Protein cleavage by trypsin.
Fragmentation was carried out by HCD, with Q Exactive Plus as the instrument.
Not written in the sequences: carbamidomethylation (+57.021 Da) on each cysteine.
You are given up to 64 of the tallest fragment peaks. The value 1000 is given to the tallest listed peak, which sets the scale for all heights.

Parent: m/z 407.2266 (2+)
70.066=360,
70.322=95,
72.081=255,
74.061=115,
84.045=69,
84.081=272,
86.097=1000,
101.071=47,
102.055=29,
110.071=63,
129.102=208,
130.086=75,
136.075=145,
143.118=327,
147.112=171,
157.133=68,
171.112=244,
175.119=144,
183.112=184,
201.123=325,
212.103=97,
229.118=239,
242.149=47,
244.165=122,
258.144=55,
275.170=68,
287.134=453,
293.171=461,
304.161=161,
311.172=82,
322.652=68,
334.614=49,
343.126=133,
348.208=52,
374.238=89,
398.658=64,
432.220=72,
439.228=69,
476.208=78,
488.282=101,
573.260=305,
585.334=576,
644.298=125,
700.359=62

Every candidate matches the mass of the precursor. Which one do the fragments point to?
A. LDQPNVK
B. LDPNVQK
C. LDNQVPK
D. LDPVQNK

Select B (LDPNVQK). b and y ions matched: 5 for A, 8 for B, 6 for C and 6 for D.

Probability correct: 0.99
Fragment matches: 70.066 = imm(P), 72.081 = imm(V), 84.045 = imm(Q-NH3), 84.081 = imm(K-NH3), 86.097 = imm(L/I), 101.071 = imm(Q), 129.102 = y1-H2O, 130.086 = y1-NH3, 147.112 = y1, 201.123 = a2, 212.103 = internal PN, 229.118 = b2, 258.144 = y2-NH3, 275.170 = y2, 293.171 = y5^2, 311.172 = internal PNV, 374.238 = y3, 439.228 = internal PNVQ, 488.282 = y4, 585.334 = y5, 700.359 = y6
Looks chimeric with: GIAPGDER (2+), giving 171.112 = b2, 175.119 = y1, 242.149 = b3, 304.161 = y2, 476.208 = y4, 573.260 = y5, 644.298 = y6